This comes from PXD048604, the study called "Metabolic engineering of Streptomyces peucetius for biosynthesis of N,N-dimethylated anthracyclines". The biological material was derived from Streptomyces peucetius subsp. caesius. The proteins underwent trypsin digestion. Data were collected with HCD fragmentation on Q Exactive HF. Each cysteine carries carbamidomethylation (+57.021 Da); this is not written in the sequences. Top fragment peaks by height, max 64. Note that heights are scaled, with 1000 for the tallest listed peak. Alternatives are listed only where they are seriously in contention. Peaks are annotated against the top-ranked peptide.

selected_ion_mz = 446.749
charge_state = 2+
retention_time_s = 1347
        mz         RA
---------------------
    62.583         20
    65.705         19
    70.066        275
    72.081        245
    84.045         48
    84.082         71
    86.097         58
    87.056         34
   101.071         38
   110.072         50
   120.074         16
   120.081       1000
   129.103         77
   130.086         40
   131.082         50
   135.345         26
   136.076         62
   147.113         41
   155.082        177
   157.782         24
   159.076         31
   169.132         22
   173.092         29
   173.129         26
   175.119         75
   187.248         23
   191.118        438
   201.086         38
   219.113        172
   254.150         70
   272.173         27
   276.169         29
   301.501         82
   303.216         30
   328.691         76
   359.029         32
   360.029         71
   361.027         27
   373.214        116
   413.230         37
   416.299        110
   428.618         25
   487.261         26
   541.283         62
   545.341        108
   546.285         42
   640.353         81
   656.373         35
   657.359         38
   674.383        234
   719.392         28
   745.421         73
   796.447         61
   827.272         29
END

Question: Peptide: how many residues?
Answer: Its length is 7 residues.

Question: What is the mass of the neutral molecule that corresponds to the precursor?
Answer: First m/z − 1.00728, then × 2: 891.483 Da.

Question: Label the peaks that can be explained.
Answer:
* 147.113 = y(1)
* 303.216 = y(2)
* 416.299 = y(3)
* 545.341 = y(4)
* 674.383 = y(5)
* 745.421 = y(6)
* 373.214 = y(6)++
* 219.113 = b(2)
* 129.103 = y(1)-H2O
* 130.086 = y(1)-NH3
* 656.373 = y(5)-H2O
* 657.359 = y(5)-NH3
* 328.691 = y(5)-H2O++
* 191.118 = a(2)
* 173.092 = internal AE-CO
* 201.086 = internal AE
* 84.045 = imm(E-H2O)
* 84.082 = imm(K-NH3)
* 86.097 = imm(L/I)
* 120.081 = imm(F)

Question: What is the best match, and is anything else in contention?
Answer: FAEELRK
Match probability: 0.99